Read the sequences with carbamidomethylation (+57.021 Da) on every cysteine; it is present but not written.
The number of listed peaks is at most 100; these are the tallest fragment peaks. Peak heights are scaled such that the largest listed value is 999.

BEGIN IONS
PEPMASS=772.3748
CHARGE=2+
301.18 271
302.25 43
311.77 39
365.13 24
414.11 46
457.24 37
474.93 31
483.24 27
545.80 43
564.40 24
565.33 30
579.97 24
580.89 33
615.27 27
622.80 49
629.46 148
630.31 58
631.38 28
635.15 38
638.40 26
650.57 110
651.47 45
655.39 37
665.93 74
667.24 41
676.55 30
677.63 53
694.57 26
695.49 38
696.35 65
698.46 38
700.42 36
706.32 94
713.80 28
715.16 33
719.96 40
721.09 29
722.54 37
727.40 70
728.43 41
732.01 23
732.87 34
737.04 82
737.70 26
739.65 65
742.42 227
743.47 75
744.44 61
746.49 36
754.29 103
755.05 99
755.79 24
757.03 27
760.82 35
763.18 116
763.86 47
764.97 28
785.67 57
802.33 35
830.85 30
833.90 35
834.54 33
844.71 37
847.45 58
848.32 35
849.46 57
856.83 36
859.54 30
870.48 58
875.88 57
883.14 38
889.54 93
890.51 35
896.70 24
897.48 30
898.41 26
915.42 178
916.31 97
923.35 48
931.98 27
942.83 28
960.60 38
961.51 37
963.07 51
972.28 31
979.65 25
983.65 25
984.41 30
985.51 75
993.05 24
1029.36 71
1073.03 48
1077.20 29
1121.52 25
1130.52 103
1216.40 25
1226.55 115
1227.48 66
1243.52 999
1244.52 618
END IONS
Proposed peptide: QFSEYFINTLPAN
Conf.: 99%
Mods: none
Precursor error: -0.3 ppm
Bond coverage: 5 of 12
Fragment annotation: 301.18 is y3 | 629.46 is y6 | 630.31 is y6 iso1 | 742.42 is y7 | 743.47 is y7 iso1 | 763.18 is precursor-18^2 | 802.33 is b6 | 889.54 is y8 | 890.51 is y8 iso1 | 897.48 is b7-18 | 915.42 is b7 | 916.31 is b7 iso1 | 1130.52 is b9 | 1226.55 is b10-17 | 1227.48 is b10-17 iso1 | 1243.52 is b10 | 1244.52 is b10 iso1

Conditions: Sample organism: Ceratopteris richardii. Experimental condition: run type: fraction series; material: frond extract; extract: native extract, size exclusion chromatography. Protease: trypsin. Spectra were acquired on Orbitrap Fusion. Expect fragment mass errors of up to 0.5 m/z.